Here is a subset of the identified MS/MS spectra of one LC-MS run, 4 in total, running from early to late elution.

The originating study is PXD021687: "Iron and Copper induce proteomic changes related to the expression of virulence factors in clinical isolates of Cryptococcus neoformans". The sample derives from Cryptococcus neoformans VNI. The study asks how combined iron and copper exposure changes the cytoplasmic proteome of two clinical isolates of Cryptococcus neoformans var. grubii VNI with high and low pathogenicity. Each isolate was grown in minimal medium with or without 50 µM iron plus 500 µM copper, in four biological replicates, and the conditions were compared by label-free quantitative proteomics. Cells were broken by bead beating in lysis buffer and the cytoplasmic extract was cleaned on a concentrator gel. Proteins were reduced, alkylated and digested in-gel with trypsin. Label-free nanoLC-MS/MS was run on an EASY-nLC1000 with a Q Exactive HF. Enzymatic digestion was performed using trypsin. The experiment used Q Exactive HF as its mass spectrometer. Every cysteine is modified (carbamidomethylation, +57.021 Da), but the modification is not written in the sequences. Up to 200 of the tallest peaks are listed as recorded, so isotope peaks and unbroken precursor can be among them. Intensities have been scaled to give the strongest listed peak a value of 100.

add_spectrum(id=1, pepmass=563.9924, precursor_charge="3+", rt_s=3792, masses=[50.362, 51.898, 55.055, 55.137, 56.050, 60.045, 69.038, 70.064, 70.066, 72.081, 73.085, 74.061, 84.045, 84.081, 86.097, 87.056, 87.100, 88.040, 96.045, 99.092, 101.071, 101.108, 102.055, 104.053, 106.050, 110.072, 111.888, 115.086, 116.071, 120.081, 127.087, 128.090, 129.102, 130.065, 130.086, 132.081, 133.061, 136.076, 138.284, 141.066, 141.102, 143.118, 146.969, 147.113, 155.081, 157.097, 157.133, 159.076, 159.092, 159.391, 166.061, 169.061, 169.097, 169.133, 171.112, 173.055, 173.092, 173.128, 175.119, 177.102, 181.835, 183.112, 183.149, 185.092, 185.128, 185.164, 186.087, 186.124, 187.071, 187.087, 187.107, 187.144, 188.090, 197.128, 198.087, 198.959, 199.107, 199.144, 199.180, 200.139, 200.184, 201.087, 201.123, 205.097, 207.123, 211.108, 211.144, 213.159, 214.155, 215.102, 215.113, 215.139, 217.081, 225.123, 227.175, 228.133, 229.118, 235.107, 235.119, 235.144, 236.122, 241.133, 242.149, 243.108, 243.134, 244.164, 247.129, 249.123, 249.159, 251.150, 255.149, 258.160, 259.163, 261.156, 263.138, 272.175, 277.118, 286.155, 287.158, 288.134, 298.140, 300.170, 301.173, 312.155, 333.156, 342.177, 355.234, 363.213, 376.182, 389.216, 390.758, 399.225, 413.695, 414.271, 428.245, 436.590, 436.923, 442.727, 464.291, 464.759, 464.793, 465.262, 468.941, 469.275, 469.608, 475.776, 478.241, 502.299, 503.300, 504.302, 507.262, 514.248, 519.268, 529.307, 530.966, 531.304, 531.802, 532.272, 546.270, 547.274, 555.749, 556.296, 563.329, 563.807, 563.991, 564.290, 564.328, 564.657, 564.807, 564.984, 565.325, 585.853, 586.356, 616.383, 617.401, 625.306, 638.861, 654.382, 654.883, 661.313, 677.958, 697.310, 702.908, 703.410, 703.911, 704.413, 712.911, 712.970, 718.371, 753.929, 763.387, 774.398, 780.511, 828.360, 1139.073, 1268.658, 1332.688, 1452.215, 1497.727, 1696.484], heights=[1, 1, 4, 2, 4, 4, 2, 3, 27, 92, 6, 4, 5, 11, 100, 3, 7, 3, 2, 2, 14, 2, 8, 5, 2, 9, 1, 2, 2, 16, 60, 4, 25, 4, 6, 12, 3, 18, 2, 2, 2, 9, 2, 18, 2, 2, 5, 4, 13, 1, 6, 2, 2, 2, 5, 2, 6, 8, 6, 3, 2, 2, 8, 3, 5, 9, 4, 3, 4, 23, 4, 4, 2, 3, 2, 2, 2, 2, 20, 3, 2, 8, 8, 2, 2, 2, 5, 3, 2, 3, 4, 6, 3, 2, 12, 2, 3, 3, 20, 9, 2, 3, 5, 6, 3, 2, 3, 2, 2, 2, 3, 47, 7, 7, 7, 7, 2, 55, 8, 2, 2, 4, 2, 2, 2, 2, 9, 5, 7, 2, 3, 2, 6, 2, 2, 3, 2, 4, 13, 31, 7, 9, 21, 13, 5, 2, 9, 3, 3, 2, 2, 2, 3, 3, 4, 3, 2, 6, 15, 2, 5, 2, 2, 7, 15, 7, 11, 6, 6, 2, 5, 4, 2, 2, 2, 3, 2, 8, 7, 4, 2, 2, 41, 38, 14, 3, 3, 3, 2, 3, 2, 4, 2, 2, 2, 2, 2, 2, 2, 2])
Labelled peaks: immonium L/I = 86.10 | immonium V = 72.08 | b2 = 286.16 | a2 = 258.16 | y12++ = 702.91 | y12++ 13C = 703.41 | immonium P = 70.07 | y1-H2O = 129.10 | y12+++ = 468.94 | int PH = 235.12 | y1 = 147.11 | immonium F = 120.08 | parent+++ = 563.99 | y12++ 13C2 = 703.91 | y8++ = 464.29 | y12+++ 13C = 469.28 | immonium W = 159.09 | immonium K-NH3 = 84.08 | parent+++ 13C = 564.33 | int LG-CO = 143.12 | immonium H = 110.07 | int PHKD = 478.24 | int PL-CO = 183.15 | b2 13C = 287.16 | y11++ = 654.38 | immonium L/I 13C = 87.10 | y8++ 13C = 464.79 | y11++ 13C = 654.88 | a2 13C = 259.16 | y1-NH3 = 130.09 | immonium V 13C = 73.09 | int LG = 171.11 | y12+++ 13C2 = 469.61 | int PL = 211.14 | int PHK = 363.21 | y2-NH3 = 187.11 | y1++ = 74.06 | y13+++ = 530.97 | y10++ = 585.85 | y13+++ 13C = 531.30 | int PHKDF = 625.31 | immonium D = 88.04 | y11+++ = 436.59 | y2-H2O = 186.12 | y12++ 13C3 = 704.41 | y7++ = 390.76 | int PH 13C = 236.12 | y10++ 13C = 586.36 | y4 = 414.27 | y11+++ 13C = 436.92 | b6 = 763.39 | int PH-CO = 207.12 | y7 = 780.51 | immonium K = 101.11
Top candidate: VWPHKDFPLRPLGK, fairly high
Mods: none; Monoisotopic mass: 1688.9515 Da; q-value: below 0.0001; Protein: Catalase (CNAG_05256, J9VJW0); Protein's organism: Cryptococcus neoformans; Residues whose order the peaks leave open: K5-D6, P8-R10, P11-G13

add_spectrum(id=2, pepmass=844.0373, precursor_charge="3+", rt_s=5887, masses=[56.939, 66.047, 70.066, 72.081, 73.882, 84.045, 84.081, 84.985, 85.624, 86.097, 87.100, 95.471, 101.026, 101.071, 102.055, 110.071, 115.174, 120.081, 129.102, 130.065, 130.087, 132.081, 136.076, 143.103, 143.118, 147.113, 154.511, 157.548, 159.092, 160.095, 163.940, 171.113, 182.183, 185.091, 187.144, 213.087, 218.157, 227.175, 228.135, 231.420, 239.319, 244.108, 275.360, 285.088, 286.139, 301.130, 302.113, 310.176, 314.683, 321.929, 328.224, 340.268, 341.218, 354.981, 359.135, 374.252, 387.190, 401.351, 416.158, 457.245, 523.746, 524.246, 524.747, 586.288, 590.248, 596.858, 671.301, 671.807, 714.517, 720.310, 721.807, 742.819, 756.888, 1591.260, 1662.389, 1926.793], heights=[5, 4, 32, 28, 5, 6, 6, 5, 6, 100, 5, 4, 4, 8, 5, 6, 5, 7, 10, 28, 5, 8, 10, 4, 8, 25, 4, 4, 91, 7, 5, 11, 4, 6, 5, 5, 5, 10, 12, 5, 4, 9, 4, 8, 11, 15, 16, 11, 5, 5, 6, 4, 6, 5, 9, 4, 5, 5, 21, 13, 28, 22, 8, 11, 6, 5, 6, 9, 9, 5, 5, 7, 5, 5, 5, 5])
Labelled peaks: immonium L/I = 86.10 | immonium W = 159.09 | immonium P = 70.07 | y8++ = 523.75 | y1 = 147.11 | y8++ 13C = 524.25 | int GGWD = 416.16 | int WD = 302.11 | int GGW = 301.13 | y3 = 457.25 | y2 = 310.18 | b2 = 171.11 | b3 = 286.14 | y4 = 586.29 | y1-H2O = 129.10 | immonium Y = 136.08 | int GW = 244.11 | int GWD = 359.14 | y8++ 13C2 = 524.75 | a2 = 143.12 | immonium Q = 101.07 | b14++ = 742.82 | immonium W 13C = 160.10 | immonium F = 120.08 | int PDTFE = 590.25 | int DP-CO = 185.09 | immonium E-H2O = 84.05 | immonium K-NH3 = 84.08 | immonium H = 110.07 | b18-H2O = 1926.79 | b4 = 387.19 | y1-NH3 = 130.09 | immonium E = 102.06 | int DP = 213.09 | immonium L/I 13C = 87.10
Top candidate: LGDTIHCSGQGGWDPDTFEFYK, fairly high
Mods: only the fixed ones; Monoisotopic mass: 2529.0907 Da; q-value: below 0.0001; Protein: Endoribonuclease L-PSP (CNAG_06589, J9VTD0); Protein's organism: Cryptococcus neoformans; Residues whose order the peaks leave open: L1-G2, I5-D14, P15-F18

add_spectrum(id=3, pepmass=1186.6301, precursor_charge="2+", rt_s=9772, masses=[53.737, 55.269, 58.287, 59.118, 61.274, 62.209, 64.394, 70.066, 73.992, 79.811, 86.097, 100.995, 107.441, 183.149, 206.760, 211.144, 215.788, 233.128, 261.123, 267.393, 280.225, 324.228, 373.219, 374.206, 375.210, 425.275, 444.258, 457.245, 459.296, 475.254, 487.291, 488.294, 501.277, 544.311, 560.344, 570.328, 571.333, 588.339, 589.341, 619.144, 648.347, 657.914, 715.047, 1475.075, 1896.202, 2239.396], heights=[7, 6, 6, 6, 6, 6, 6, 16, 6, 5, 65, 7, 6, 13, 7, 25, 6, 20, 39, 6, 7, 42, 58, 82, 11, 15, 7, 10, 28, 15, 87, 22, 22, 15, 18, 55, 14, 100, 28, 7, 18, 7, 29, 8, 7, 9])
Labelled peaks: b5 = 588.34 | b4 = 487.29 | b3 = 374.21 | immonium L/I = 86.10 | y3 = 373.22 | b5-H2O = 570.33 | int PII = 324.23 | b2 = 261.12 | b5 13C = 589.34 | a4 = 459.30 | int PI = 211.14 | y5 = 501.28 | b4 13C = 488.29 | a2 = 233.13 | y6 = 648.35 | a5 = 560.34 | immonium P = 70.07 | int PIIT = 425.28 | b5-H2O 13C = 571.33 | int PI-CO = 183.15 | b3 13C = 375.21 | y4 = 444.26
Top candidate: YPIITPNDLVEADGIIFGAPTR, fairly high
Mods: none; Monoisotopic mass: 2371.2424 Da; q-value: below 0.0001; Protein: NAD(P)H:quinone oxidoreductase, type IV (CNAG_03936, J9VJ61); Protein's organism: Cryptococcus neoformans; Residues whose order the peaks leave open: Y1-P2, P6-I16, P20-R22

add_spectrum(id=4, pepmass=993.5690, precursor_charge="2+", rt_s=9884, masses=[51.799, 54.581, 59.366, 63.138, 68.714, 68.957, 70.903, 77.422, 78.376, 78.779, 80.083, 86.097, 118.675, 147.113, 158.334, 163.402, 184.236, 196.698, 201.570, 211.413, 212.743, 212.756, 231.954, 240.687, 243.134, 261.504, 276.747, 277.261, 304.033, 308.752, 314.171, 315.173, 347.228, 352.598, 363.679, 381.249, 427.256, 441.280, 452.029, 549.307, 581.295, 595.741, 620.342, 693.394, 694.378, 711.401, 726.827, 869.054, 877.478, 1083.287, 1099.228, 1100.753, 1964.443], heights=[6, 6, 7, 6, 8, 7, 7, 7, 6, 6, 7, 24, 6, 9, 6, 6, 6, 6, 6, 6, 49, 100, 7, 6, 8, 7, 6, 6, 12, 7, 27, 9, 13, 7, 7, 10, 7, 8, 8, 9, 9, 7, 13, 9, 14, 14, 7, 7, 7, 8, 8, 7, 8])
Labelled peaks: b3 = 314.17 | immonium L/I = 86.10 | b7-NH3 = 694.38 | b7 = 711.40 | y3 = 347.23 | y6 = 620.34 | b6-NH3 = 581.30 | y1 = 147.11 | b3 13C = 315.17 | y5 = 549.31 | b7-H2O = 693.39 | b2 = 243.13 | y9 = 877.48 | b4 = 427.26
Top candidate: EIALGNLLALTGTVAAMTVK, fairly high
Mods: none; Monoisotopic mass: 1985.1231 Da; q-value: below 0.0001; Protein: Benzodiazapine receptor (CNAG_06453, J9VW34); Protein's organism: Cryptococcus neoformans; Residues whose order the peaks leave open: E1-I2, G5-L7, L8-T11, G12-V14, A16-M17, T18-V19